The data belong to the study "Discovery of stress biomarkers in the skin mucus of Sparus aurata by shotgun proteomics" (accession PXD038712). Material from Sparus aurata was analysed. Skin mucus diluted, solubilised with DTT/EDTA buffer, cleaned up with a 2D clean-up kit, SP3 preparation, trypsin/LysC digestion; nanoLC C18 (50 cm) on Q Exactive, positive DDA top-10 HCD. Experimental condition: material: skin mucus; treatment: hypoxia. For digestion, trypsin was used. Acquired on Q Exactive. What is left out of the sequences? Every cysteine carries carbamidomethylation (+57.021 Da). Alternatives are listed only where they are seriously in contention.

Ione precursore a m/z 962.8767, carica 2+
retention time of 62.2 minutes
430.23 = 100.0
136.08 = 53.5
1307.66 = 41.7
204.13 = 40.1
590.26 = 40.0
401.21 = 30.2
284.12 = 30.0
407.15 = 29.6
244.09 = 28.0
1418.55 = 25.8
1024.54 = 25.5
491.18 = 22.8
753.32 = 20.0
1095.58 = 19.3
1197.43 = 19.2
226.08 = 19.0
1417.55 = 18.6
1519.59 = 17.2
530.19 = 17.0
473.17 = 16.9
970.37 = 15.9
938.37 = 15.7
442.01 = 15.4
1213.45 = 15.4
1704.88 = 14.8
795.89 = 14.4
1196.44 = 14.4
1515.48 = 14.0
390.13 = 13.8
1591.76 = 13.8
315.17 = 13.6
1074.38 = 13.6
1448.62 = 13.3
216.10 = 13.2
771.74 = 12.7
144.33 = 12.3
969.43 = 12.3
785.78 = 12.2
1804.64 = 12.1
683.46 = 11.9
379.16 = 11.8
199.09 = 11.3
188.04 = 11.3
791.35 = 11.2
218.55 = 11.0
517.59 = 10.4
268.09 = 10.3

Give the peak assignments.
* 204.13 = y2
* 430.23 = y4
* 590.26 = y5
* 753.32 = y6
* 970.37 = y8
* 1213.45 = y10
* 1417.55 = y12
* 244.09 = b2
* 407.15 = b3
* 315.17 = y3-H2O
* 1196.44 = y10-NH3
* 226.08 = b2-H2O
* 390.13 = b3-NH3
* 491.18 = b4-NH3
* 216.10 = a2
* 379.16 = a3
* 284.12 = internal PEG
* 136.08 = imm Y
* 1197.43 = y10-NH3 isotope
* 1418.55 = y12 isotope

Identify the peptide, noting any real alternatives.
  QDYTGFQDGCYCPEGK (confidence 0.99)

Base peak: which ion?
m/z: 430.23 | Ion: y4 | Description: the last 4 residues (PEGK), charge 1+

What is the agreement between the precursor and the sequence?
The theoretical m/z is 962.8775, which gives an error of -0.8 ppm.

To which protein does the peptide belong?
Mucin-2-like (A0A671WQB2), residues 2524 to 2539 (shared; other genes: 1).

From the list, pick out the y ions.
y2, y4, y5, y6, y8, y10 and y12.